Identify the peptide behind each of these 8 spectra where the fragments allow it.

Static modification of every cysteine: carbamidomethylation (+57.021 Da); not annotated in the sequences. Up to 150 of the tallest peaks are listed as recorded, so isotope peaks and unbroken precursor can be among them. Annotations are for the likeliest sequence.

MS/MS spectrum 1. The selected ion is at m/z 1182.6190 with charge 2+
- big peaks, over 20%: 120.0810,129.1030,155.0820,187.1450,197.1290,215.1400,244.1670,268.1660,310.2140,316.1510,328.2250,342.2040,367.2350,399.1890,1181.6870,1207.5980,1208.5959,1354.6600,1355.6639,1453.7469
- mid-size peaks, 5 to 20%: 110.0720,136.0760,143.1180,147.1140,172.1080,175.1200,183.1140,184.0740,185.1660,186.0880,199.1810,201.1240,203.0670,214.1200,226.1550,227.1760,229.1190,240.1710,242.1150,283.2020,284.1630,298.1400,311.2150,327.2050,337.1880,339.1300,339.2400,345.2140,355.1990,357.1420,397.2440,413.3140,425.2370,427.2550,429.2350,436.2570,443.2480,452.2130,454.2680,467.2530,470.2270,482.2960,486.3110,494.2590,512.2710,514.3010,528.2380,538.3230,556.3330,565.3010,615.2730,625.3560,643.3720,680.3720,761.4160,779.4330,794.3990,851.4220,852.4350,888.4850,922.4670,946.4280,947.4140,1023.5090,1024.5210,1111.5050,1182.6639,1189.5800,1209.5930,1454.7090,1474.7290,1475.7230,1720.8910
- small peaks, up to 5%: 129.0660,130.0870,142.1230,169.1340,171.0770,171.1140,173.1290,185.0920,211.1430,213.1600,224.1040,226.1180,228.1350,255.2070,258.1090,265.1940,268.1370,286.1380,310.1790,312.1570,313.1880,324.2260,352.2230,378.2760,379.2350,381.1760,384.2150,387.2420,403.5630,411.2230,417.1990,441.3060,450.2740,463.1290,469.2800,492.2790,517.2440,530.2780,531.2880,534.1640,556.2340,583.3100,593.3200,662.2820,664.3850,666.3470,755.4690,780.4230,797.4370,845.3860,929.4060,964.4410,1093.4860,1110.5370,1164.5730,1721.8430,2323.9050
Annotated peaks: 147.11: y1, 244.17: y2, 345.21: y3, 492.28: y4, 593.32: y5, 680.37: y6, 794.40: y7, 851.42: y8, 922.47: y9, 1023.51: y10, 1110.54: y11, 1207.60: y12, 1354.66: y13, 1453.75: y14, 1720.89: y17, 215.14: b2, 328.23: b3, 441.31: b4, 556.33: b5, 643.37: b6, 797.44: b8, 129.10: y1-H2O, 130.09: y1-NH3, 226.16: y2-H2O, 327.21: y3-H2O, 1189.58: y12-H2O, 197.13: b2-H2O, 310.21: b3-H2O, 538.32: b5-H2O, 625.36: b6-H2O, 779.43: b8-H2O, 187.15: a2, 413.31: a4, 129.07: int. AG, 143.12: int. GI-CO, 155.08: int. PG, 171.11: int. GI, 185.09: int. SP, 185.17: int. IV-CO, 199.18: int. LL-CO, 201.12: int. LD-CO, 203.07: int. DS, 213.16: int. IV, 224.10: int. SPG-H2O, 227.18: int. LL, 229.12: int. LD, 242.12: int. SPG, 268.17: int. PGI, 286.14: int. PST, 298.14: int. LDS-H2O, 316.15: int. LDS, 342.20: int. LLD, 355.20: int. SPGI, 357.14: int. DSPG, 367.24: int. PGIV, 429.24: int. LLDS, 443.25: int. TLLD, 514.30: int. PGIVF, 120.08: F immonium, 311.22: b3-H2O isotope, 1024.52: y10 isotope, 1208.60: y12 isotope, 1209.59: y12 2nd isotope, 1355.66: y13 isotope
Best candidate: LTLLDSPGIVFPSTAGNSTFTPK via the M+1 peak (confidence 99%)

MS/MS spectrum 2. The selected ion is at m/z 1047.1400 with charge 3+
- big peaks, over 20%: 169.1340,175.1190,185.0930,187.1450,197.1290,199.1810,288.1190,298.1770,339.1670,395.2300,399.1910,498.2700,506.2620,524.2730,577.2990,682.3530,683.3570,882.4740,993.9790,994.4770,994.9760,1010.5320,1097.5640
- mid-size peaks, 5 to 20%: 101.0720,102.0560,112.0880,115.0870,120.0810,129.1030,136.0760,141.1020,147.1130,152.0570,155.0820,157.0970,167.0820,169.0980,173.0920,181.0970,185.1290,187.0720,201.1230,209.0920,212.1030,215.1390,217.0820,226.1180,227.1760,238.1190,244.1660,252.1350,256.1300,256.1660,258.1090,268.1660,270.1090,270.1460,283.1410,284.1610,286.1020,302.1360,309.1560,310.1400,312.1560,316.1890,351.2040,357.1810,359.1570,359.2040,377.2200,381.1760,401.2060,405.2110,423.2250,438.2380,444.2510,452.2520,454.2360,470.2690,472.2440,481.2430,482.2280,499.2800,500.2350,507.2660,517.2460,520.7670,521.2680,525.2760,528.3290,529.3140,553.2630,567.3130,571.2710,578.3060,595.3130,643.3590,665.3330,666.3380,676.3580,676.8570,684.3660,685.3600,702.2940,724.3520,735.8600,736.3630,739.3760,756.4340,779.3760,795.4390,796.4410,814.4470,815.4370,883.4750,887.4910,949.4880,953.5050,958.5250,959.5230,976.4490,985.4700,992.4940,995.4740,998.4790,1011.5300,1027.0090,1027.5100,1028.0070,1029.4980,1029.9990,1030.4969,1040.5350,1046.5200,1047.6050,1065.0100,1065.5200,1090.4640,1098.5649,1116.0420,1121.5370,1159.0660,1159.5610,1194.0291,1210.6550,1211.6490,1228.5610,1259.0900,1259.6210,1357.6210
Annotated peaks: 147.11: y1, 528.33: y4, 643.36: y5, 756.43: y6, 887.49: y7, 444.25: y7 2+, 958.53: y8, 227.18: b2, 129.10: y1-H2O, 1040.54: y9-NH3, 567.31: b6-H2O, 199.18: a2, 101.07: Q immonium, 102.06: E immonium, 112.09: R-NH3 immonium, 959.52: y8 isotope
Best candidate: LLTDAAPSDDEDEGDLT(ph)QNVAMIDRPQK via the M+2 peak (confidence 40%); LLT(ph)DAAPSDDEDEGDLTQNVAMIDRPQK via the M+2 peak (confidence 30%); LLTDAAPS(ph)DDEDEGDLTQNVAMIDRPQK via the M+2 peak (confidence 15%)
The peaks do not settle the modification site.

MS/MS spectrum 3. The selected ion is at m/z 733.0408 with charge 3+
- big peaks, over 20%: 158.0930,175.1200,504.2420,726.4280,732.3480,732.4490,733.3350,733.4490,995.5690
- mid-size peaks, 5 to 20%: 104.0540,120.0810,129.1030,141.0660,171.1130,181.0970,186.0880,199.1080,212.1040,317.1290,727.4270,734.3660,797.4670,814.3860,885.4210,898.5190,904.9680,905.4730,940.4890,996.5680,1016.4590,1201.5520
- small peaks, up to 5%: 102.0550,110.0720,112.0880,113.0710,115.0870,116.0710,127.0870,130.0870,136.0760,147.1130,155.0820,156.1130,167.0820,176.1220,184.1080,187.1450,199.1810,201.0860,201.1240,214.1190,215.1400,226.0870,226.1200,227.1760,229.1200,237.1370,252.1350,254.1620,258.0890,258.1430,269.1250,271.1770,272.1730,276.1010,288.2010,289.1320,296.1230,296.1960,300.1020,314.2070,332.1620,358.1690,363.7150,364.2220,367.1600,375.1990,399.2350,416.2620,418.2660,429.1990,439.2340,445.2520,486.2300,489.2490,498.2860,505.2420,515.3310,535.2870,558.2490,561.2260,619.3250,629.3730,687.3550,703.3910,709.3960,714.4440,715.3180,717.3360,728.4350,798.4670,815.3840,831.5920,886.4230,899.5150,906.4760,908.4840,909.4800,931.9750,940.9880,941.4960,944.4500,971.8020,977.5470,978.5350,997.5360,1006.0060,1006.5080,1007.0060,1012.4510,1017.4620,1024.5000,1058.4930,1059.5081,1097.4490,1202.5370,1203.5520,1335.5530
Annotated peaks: 175.12: y1, 288.20: y2, 416.26: y3, 515.33: y4, 629.37: y5, 726.43: y6, 363.72: y6 2+, 797.47: y7, 399.24: y7 2+, 898.52: y8, 995.57: y9, 498.29: y9 2+, 904.97: y16 2+, 940.49: y17 2+, 1006.01: y18 2+, 186.09: b2, 317.13: b3, 1201.55: b11, 271.18: y2-NH3, 709.40: y6-NH3, 977.55: y9-H2O, 978.54: y9-NH3, 931.98: y17-NH3 2+, 300.10: b3-NH3, 158.09: a2, 289.13: a3, 171.11: int. PT-CO, 181.10: int. PT-H2O, 184.11: int. PN-CO, 199.11: int. PT, 212.10: int. PN, 214.12: int. NV, 254.16: int. PR, 332.16: int. PSF, 439.23: int. PNVQ, 104.05: M immonium, 112.09: R-NH3 immonium, 120.08: F immonium, 176.12: y1 isotope, 727.43: y6 isotope, 728.44: y6 2nd isotope, 798.47: y7 isotope, 899.52: y8 isotope, 905.47: y16 2+ isotope, 940.99: y17 2+ isotope, 941.50: y17 2+ 2nd isotope, 996.57: y9 isotope, 1006.51: y18 2+ isotope, 1007.01: y18 2+ 2nd isotope
Best candidate: NAMAPRPSFNDPTAPNVQLR via the M+1 peak (confidence 99%)

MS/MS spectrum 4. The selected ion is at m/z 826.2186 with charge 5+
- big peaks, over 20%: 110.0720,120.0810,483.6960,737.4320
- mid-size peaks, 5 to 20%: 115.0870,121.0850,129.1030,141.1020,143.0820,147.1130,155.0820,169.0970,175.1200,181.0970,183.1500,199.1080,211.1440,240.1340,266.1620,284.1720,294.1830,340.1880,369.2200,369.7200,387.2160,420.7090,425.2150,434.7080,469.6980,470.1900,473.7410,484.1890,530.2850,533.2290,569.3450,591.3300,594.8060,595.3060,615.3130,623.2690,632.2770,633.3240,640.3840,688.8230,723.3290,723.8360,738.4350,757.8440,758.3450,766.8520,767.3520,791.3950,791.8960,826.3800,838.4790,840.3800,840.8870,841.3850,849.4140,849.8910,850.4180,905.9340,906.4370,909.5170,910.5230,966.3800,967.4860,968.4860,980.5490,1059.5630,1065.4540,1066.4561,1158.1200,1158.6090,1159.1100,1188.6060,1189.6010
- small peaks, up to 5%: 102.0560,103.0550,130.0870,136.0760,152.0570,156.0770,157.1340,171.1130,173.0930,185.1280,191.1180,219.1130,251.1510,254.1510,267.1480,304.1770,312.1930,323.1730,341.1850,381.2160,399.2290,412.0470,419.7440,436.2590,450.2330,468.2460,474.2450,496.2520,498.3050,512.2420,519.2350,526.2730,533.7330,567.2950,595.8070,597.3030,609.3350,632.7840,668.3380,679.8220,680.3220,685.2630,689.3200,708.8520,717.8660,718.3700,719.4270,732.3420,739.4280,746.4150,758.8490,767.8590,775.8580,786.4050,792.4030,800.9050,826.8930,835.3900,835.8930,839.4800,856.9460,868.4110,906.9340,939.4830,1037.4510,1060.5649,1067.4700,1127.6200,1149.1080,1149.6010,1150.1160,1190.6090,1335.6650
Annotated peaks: 147.11: y1, 284.17: y2, 498.31: y4, 569.35: y5, 640.38: y6, 737.43: y7, 369.22: y7 2+, 838.48: y8, 419.74: y8 2+, 909.52: y9, 980.55: y10, 1127.62: y11, 1158.12: y22 2+, 304.18: b2, 966.38: b8, 483.70: b8 2+, 1065.45: b9, 533.23: b9 2+, 632.28: b11 2+, 688.82: b12 2+, 732.34: b13 2+, 775.86: b14 2+, 905.93: b16 2+, 129.10: y1-H2O, 130.09: y1-NH3, 266.16: y2-H2O, 267.15: y2-NH3, 719.43: y7-H2O, 1149.11: y22-H2O 2+, 387.22: b3-H3PO4, 868.41: b8-H3PO4, 434.71: b8-H3PO4 2+, 679.82: b12-H2O 2+, 723.33: b13-H2O 2+, 766.85: b14-H2O 2+, 840.38: b15-H2O 2+, 856.95: b16-H3PO4 2+, 115.09: int. AA-CO, 141.10: int. PA-CO, 143.08: int. AA, 155.08: int. PG, 169.10: int. PA, 171.11: int. PT-CO, 173.09: int. AT, 181.10: int. PT-H2O, 183.15: int. IP-CO, 191.12: int. FA-CO, 199.11: int. PT, 211.14: int. IP, 219.11: int. FA, 240.13: int. PAA, 251.15: int. LH, 294.18: int. PTL-H2O, 312.19: int. PTL, 340.19: int. EPI, 341.19: int. AATP, 526.27: int. PGSQR, 591.33: int. PAATLH, 633.32: int. PTLSSF, 102.06: E immonium, 110.07: H immonium, 120.08: F immonium, 121.09: F immonium isotope, 369.72: y7 2+ isotope, 533.73: b9 2+ isotope, 632.78: b11 2+ isotope, 680.32: b12-H2O 2+ isotope, 689.32: b12 2+ isotope, 723.84: b13-H2O 2+ isotope, 738.44: y7 isotope, 767.35: b14-H2O 2+ isotope, 767.86: b14-H2O 2+ 2nd isotope, 839.48: y8 isotope, 840.89: b15-H2O 2+ isotope, 841.39: b15-H2O 2+ 2nd isotope, 906.44: b16 2+ isotope, 906.93: b16 2+ 2nd isotope, 910.52: y9 isotope, 1066.46: b9 isotope, 1149.60: y22-H2O 2+ isotope
Best candidate: RFT(ph)AESGHVPTLSSFIPGSQRPPEPIEFAATPAATLHK via the M+2 peak (confidence 65%); RFTAES(ph)GHVPTLSSFIPGSQRPPEPIEFAATPAATLHK via the M+2 peak (confidence 25%)
The peaks do not settle the modification site.

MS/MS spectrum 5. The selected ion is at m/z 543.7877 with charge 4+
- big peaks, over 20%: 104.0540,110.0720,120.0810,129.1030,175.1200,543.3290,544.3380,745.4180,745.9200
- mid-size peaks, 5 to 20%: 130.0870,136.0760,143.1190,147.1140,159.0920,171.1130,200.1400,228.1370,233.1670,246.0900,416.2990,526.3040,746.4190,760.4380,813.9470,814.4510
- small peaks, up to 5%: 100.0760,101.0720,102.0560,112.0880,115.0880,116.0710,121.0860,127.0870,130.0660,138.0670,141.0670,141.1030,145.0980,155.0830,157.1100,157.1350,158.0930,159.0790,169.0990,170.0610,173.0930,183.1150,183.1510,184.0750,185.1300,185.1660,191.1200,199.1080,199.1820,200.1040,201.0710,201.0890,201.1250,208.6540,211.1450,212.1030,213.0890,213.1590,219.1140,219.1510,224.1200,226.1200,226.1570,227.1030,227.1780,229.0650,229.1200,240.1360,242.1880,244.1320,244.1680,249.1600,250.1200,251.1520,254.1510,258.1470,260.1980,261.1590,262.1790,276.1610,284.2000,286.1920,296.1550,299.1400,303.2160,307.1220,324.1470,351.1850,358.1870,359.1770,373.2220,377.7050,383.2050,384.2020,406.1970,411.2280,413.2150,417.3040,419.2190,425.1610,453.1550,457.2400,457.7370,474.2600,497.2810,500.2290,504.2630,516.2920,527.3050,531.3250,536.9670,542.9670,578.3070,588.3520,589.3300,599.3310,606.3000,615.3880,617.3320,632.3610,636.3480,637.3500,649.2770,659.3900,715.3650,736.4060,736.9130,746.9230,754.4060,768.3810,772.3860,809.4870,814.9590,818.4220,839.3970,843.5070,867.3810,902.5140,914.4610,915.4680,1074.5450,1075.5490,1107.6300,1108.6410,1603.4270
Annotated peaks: 175.12: y1, 303.22: y2, 416.30: y3, 208.65: y3 2+, 531.33: y4, 588.35: y5, 659.39: y6, 760.44: y7, 254.15: y7 3+, 1107.63: y10, 745.42: y13 2+, 497.28: y13 3+, 813.95: y14 2+, 246.09: b2, 359.18: b3, 157.11: y1-H2O, 158.09: y1-NH3, 286.19: y2-NH3, 200.14: y3-NH3 2+, 736.41: y13-H2O 2+, 736.91: y13-NH3 2+, 229.07: b2-NH3, 383.21: int. PER, 102.06: E immonium, 104.05: M immonium, 110.07: H immonium, 112.09: R-NH3 immonium, 159.09: W immonium, 417.30: y3 isotope, 745.92: y13 2+ isotope, 746.42: y13 2+ 2nd isotope, 746.92: y13 2+ 3rd isotope, 814.45: y14 2+ isotope, 814.96: y14 2+ 2nd isotope, 1108.64: y10 isotope
Best candidate: MNLWHPERPHLTAGDIKR via the M+1 peak (confidence 99%)

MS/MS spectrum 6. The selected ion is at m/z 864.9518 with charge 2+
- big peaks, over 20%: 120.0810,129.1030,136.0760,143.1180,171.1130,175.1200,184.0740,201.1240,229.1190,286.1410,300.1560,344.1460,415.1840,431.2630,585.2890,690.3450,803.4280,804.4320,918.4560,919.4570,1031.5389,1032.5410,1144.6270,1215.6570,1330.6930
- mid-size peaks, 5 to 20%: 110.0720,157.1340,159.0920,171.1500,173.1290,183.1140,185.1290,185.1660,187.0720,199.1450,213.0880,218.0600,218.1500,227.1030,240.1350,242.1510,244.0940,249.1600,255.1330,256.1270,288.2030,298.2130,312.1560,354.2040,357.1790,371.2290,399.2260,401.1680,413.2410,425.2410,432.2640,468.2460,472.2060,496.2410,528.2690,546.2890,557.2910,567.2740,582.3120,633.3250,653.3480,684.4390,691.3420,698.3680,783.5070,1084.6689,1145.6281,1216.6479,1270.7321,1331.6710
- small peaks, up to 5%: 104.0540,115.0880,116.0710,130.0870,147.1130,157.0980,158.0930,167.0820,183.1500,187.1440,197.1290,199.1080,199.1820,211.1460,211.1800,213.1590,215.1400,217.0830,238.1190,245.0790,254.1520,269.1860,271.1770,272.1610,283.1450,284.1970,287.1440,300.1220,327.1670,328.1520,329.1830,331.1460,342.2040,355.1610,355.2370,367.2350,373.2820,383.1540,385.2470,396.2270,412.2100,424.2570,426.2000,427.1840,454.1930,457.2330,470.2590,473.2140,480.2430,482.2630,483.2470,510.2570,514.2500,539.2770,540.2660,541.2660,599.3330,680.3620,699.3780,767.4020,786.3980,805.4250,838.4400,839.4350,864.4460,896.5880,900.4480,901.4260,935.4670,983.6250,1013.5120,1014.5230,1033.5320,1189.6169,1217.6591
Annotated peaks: 175.12: y1, 288.20: y2, 431.26: y3, 546.29: y4, 633.33: y5, 690.35: y6, 803.43: y7, 918.46: y8, 1031.54: y9, 1144.63: y10, 1215.66: y11, 1330.69: y12, 171.11: b2, 286.14: b3, 399.23: b4, 514.25: b5, 585.29: b6, 698.37: b7, 158.09: y1-NH3, 271.18: y2-NH3, 786.40: y7-NH3, 900.45: y8-H2O, 901.43: y8-NH3, 1014.52: y9-NH3, 599.33: y11-H2O 2+, 496.24: b5-H2O, 567.27: b6-H2O, 680.36: b7-H2O, 143.12: a2, 371.23: a4, 557.29: a6, 157.13: int. AL-CO, 185.13: int. AL, 187.07: int. DA, 201.12: int. ID-CO, 229.12: int. ID, 298.21: int. ALL, 300.16: int. LDA, 342.20: int. IDL, 344.15: int. DLD, 413.24: int. LDAL, 415.18: int. DLDA, 457.23: int. IDLD, 287.14: b3 isotope, 432.26: y3 isotope, 691.34: y6 isotope, 804.43: y7 isotope, 919.46: y8 isotope, 1032.54: y9 isotope, 1145.63: y10 isotope
Best candidate: GIDLDALLDLGSDE(me)LR (confidence 90%)

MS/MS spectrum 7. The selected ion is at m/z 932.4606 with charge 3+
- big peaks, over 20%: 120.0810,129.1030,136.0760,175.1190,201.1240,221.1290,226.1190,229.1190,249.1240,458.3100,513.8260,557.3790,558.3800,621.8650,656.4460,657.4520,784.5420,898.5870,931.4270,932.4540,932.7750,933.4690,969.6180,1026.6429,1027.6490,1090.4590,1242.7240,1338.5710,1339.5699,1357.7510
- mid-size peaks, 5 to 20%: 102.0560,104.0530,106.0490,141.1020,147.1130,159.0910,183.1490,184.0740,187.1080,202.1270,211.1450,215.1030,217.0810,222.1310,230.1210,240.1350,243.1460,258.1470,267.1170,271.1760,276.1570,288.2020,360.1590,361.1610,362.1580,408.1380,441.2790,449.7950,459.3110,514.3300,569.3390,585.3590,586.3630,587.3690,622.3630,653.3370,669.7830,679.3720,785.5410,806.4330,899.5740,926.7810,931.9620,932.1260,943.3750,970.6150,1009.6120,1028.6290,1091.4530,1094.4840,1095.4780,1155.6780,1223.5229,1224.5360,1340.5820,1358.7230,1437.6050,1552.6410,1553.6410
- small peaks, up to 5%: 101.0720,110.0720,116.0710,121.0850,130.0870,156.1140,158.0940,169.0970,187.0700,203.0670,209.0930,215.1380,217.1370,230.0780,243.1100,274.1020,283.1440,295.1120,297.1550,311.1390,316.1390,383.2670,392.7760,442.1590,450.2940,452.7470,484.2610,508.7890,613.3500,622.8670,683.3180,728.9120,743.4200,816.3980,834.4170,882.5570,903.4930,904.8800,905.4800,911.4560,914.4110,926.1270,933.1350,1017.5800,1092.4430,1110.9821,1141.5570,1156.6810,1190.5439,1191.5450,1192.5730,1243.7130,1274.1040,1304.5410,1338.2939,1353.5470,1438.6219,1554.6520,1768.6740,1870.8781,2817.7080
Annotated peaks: 175.12: y1, 288.20: y2, 458.31: y4, 557.38: y5, 656.45: y6, 784.54: y7, 392.78: y7 2+, 898.59: y8, 449.80: y8 2+, 969.62: y9, 1026.64: y10, 513.83: y10 2+, 1155.68: y11, 1242.72: y12, 621.87: y12 2+, 1357.75: y13, 679.37: y13 2+, 728.91: y14 2+, 249.12: b2, 653.34: b5, 816.40: b6, 1094.48: b8, 1223.52: b9, 1338.57: b10, 669.78: b10 2+, 1437.61: b11, 1552.64: b12, 158.09: y1-NH3, 271.18: y2-NH3, 441.28: y4-NH3, 1009.61: y10-NH3, 569.34: y11-H2O 2+, 613.35: y12-NH3 2+, 914.41: b7-NH3, 904.88: b15-NH3 2+, 1110.98: b19-NH3 2+, 221.13: a2, 926.13: precursor-H2O 3+, 932.13: precursor 3+, 187.07: int. EG, 187.11: int. DV-CO, 203.07: int. DS, 215.10: int. DV, 217.08: int. SE, 243.11: int. GAN, 243.15: int. NK, 274.10: int. SEG, 383.27: int. VGIL, 408.14: int. DYE, 442.16: int. YDY, 102.06: E immonium, 120.08: F immonium, 136.08: Y immonium, 121.09: F immonium isotope, 222.13: a2 isotope, 450.29: y8 2+ isotope, 459.31: y4 isotope, 514.33: y10 2+ isotope, 558.38: y5 isotope, 622.36: y12 2+ isotope, 622.87: y12 2+ 2nd isotope, 657.45: y6 isotope, 785.54: y7 isotope, 932.45: precursor 3+ isotope, 970.62: y9 isotope, 1027.65: y10 isotope, 1095.48: b8 isotope, 1156.68: y11 isotope, 1224.54: b9 isotope, 1339.57: b10 isotope, 1340.58: b10 2nd isotope, 1553.64: b12 isotope, 1554.65: b12 2nd isotope
Best candidate: TFFTRYDYEDVDSEGANKVVGILR via the M+1 peak (confidence 99%)

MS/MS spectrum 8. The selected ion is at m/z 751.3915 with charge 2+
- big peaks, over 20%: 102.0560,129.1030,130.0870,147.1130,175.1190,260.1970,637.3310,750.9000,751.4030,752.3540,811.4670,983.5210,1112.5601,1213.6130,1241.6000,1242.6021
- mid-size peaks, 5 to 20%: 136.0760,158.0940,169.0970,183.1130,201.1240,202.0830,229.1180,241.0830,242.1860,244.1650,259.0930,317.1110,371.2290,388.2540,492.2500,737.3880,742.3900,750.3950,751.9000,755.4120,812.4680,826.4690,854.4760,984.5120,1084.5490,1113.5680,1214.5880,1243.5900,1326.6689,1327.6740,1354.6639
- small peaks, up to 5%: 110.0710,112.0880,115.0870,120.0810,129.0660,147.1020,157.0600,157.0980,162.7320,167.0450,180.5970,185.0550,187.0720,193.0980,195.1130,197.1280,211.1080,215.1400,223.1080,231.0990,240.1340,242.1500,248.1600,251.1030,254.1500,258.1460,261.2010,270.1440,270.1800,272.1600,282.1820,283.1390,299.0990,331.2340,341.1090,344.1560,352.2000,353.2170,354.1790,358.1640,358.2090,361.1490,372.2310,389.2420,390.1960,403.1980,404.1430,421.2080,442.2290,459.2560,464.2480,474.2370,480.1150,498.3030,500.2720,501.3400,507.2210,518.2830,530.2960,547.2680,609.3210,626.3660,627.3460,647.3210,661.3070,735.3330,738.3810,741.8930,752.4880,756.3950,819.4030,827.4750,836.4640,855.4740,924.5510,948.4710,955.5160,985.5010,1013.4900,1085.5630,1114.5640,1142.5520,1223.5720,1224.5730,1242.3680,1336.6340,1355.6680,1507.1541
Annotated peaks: 147.11: y1, 260.20: y2, 389.24: y3, 518.28: y4, 647.32: y5, 229.12: b2, 498.30: b4, 627.35: b5, 755.41: b6, 854.48: b7, 983.52: b8, 1112.56: b9, 1241.60: b10, 129.10: y1-H2O, 130.09: y1-NH3, 242.19: y2-H2O, 371.23: y3-H2O, 500.27: y4-H2O, 211.11: b2-H2O, 737.39: b6-H2O, 738.38: b6-NH3, 836.46: b7-H2O, 102.06: a1, 201.12: a2, 955.52: a8, 1213.61: a10, 741.89: precursor-H2O 2+, 742.39: precursor-NH3 2+, 750.90: precursor 2+, 231.10: int. EE-CO, 241.08: int. EE-H2O, 259.09: int. EE, 358.16: int. VEE, 112.09: R-NH3 immonium, 261.20: y2 isotope, 372.23: y3-H2O isotope, 751.40: precursor 2+ isotope, 751.90: precursor 2+ 2nd isotope, 855.47: b7 isotope, 1113.57: b9 isotope, 1114.56: b9 2nd isotope, 1242.60: b10 isotope
Best candidate: EVIREQVEEELK via the M+1 peak (confidence 90%)

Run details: Organism of origin: Neurospora crassa. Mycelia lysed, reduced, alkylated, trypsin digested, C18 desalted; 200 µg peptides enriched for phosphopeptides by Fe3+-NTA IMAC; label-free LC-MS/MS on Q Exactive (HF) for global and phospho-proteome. Protease for the digest: trypsin.